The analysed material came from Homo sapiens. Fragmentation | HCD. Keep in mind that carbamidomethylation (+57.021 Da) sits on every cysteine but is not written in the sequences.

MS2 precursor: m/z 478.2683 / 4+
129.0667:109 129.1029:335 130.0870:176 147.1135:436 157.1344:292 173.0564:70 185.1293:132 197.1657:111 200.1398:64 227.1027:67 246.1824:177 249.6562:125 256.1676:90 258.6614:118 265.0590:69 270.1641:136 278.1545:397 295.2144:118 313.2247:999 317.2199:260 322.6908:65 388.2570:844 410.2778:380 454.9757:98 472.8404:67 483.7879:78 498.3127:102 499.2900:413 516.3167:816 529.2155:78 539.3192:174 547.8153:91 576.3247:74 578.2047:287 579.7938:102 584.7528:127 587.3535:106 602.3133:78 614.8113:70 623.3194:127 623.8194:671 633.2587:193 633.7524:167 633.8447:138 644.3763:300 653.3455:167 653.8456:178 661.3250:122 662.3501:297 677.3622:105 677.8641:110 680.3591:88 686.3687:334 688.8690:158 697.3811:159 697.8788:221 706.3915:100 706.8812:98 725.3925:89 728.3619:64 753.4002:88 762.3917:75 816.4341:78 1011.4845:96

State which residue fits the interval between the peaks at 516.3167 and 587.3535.
That is a gap of 71.0368, so it matches alanine (A) (residue mass 71.0371).

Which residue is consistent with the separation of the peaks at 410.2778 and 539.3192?
The separation is 129.0414, consistent with glutamate (E) at residue mass 129.0426.

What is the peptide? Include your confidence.
#1 KAIPEGEKIQGDGAQAAVK	very strong, 99%

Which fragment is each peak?
147.1135 (y1); 246.1824 (y2); 317.2199 (y3); 388.2570 (y4); 516.3167 (y5); 258.6614 (y5(2+)); 587.3535 (y6); 644.3763 (y7); 322.6908 (y7(2+)); 686.3687 (y14(2+)); 200.1398 (b2); 313.2247 (b3); 410.2778 (b4); 539.3192 (b5); 270.1641 (b5(2+)); 725.3925 (b7); 483.7879 (b9(2+)); 547.8153 (b10(2+)); 576.3247 (b11(2+)); 633.8447 (b12(2+)); 662.3501 (b13(2+)); 129.1029 (y1-18); 130.0870 (y1-17); 499.2900 (y5-17); 677.3622 (y14-18(2+)); 295.2144 (b3-18); 653.3455 (b13-18(2+)); 688.8690 (b14-18(2+)); 129.0667 (internal GA); 157.1344 (internal AI-28); 173.0564 (internal GD); 185.1293 (internal AI); 227.1027 (internal PE); 653.8456 (b13-18(2+) isotope); 677.8641 (y14-18(2+) isotope)

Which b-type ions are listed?
b2, b3, b4, b5, b7, b9, b10, b11, b12 and b13.